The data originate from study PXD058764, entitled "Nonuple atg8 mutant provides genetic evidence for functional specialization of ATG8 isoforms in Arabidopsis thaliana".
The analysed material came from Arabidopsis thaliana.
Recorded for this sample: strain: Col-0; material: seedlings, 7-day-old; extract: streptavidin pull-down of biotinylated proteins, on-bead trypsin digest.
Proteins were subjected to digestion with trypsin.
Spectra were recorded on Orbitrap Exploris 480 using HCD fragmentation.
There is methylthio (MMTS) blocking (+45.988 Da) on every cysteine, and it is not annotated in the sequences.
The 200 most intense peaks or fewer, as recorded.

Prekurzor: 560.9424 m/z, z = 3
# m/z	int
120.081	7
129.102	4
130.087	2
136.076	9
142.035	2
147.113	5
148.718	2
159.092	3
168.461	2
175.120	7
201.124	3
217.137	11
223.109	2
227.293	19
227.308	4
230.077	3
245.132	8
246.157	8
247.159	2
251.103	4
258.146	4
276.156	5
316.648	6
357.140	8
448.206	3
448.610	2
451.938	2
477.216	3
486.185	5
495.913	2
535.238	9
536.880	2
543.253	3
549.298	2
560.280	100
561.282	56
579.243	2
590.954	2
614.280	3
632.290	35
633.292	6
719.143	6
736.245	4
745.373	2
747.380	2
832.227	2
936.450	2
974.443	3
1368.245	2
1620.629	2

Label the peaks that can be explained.
- 147.11: y1
- 276.16: y2
- 448.21: y4
- 535.24: y5
- 632.29: y6
- 316.65: y6^2+
- 745.37: y7
- 974.44: y9
- 245.13: b2
- 936.45: b8
- 129.10: y1-H2O
- 130.09: y1-NH3
- 258.15: y2-H2O
- 614.28: y6-H2O
- 217.14: a2
- 201.12: int. IS
- 223.11: int. SY-CO
- 230.08: int. DN
- 251.10: int. SY
- 357.14: int. PSGD
- 486.19: int. PSGDE
- 136.08: Y immonium
- 633.29: y6 isotope

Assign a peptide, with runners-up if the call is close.
MLISYVDNLPSGDEK
Confidence in the match: 99%